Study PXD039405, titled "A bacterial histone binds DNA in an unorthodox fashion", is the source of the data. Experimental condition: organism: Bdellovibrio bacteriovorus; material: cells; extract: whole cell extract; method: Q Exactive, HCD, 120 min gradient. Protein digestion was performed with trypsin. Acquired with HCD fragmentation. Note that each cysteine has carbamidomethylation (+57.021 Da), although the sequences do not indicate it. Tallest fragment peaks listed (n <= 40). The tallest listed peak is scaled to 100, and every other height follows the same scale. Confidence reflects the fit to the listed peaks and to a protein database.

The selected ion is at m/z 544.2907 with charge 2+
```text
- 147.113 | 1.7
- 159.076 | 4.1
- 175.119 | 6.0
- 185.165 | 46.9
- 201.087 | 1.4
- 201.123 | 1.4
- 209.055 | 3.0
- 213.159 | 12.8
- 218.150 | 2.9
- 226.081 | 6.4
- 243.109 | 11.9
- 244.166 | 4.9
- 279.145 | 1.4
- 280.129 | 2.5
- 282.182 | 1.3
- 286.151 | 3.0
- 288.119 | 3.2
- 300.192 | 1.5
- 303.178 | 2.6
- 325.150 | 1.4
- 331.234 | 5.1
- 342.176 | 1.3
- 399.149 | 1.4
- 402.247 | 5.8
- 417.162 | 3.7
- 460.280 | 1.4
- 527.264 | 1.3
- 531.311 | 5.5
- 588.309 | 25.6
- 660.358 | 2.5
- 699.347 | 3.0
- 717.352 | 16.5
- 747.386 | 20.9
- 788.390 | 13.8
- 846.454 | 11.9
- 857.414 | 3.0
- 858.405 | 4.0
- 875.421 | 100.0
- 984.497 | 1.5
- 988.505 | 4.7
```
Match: VISAEGEVQR
ID confidence: 0.99
Modified residues: none; Calculated mass: 1086.5669 Da; Precursor mass error: -0.1 ppm; Intensity explained: 73%
Matched peaks:
```text
- 147.113 | 1.7 = unknown
- 159.076 | 4.1 = SA internal
- 175.119 | 6.0 = y1
- 185.165 | 46.9 = a2
- 201.087 | 1.4 = AE internal
- 201.123 | 1.4 = IS internal
- 209.055 | 3.0 = unknown
- 213.159 | 12.8 = b2
- 218.150 | 2.9 = unknown
- 226.081 | 6.4 = unknown
- 243.109 | 11.9 = unknown
- 244.166 | 4.9 = unknown
- 279.145 | 1.4 = unknown
- 280.129 | 2.5 = unknown
- 282.182 | 1.3 = b3-H2O
- 286.151 | 3.0 = y2-NH3
- 288.119 | 3.2 = SAE internal
- 300.192 | 1.5 = b3
- 303.178 | 2.6 = y2
- 325.150 | 1.4 = unknown
- 331.234 | 5.1 = unknown
- 342.176 | 1.3 = unknown
- 399.149 | 1.4 = unknown
- 402.247 | 5.8 = y3
- 417.162 | 3.7 = unknown
- 460.280 | 1.4 = unknown
- 527.264 | 1.3 = unknown
- 531.311 | 5.5 = unknown
- 588.309 | 25.6 = y5
- 660.358 | 2.5 = unknown
- 699.347 | 3.0 = y6-H2O
- 717.352 | 16.5 = y6
- 747.386 | 20.9 = unknown
- 788.390 | 13.8 = y7
- 846.454 | 11.9 = unknown
- 857.414 | 3.0 = y8-H2O
- 858.405 | 4.0 = unknown
- 875.421 | 100.0 = y8
- 984.497 | 1.5 = unknown
- 988.505 | 4.7 = y9
```
Further peaks fit a co-eluting peptide: NQVSEAELAK, charge 2, m/z 544.78; its peaks: 147.113 y1, 218.150 y2, 243.109 b2, 331.234 y3, 342.176 b3, 460.280 y4, 531.311 y5, 660.358 y6, 747.386 y7, 846.454 y8